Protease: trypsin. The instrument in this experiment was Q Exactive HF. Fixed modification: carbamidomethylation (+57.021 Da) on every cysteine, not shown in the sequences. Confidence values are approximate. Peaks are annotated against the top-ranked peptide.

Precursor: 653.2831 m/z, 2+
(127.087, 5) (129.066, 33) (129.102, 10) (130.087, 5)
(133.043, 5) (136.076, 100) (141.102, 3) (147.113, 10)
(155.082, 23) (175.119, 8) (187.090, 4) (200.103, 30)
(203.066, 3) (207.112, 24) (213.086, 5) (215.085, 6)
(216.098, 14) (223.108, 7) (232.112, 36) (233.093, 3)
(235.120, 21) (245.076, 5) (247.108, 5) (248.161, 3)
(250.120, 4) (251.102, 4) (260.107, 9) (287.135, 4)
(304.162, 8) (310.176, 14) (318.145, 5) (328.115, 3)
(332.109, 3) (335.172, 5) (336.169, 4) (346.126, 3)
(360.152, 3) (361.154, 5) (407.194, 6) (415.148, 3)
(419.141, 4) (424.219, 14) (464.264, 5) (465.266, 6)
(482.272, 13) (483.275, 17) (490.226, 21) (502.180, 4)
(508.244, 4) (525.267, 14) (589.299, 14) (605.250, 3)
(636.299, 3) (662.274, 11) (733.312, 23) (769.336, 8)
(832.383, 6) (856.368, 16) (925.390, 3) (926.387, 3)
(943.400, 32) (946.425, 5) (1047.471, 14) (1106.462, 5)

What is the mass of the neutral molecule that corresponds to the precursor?
The neutral mass is 1304.552 Da, from (m/z − 1.00728) × 2.

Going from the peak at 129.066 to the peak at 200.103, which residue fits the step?
Gap 71.037: alanine (A), residue mass 71.037.

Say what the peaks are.
147.113 [y1 +K], 310.176 [y2 +Y], 424.219 [y3 +N], 525.267 [y4 +T], 769.336 [y6 +DE], 856.368 [y7 +S], 943.400 [y8 +S], 1106.462 [y9 +Y], 129.066 [b2 +GA], 200.103 [b3 +A], 129.102 [y1-H2O], 130.087 [y1-NH3], 407.194 [y3-NH3], 508.244 [y4-NH3], 636.299 [y5-H2O], 925.390 [y8-H2O], 203.066 [int. SD], 216.098 [int. TN], 223.108 [int. YS-CO], 233.093 [int. YS-H2O], 245.076 [int. DE], 251.102 [int. YS], 328.115 [int. DET-H2O], 332.109 [int. SDE], 346.126 [int. DET], 419.141 [int. SSDE], 136.076 [immonium Y], 926.387 [y8-H2O M+1]

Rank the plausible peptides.
GAAYSSDETNYK
How sure: 99%

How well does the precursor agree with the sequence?
The calculated value is m/z 653.2833, and the resulting error is -0.3 ppm.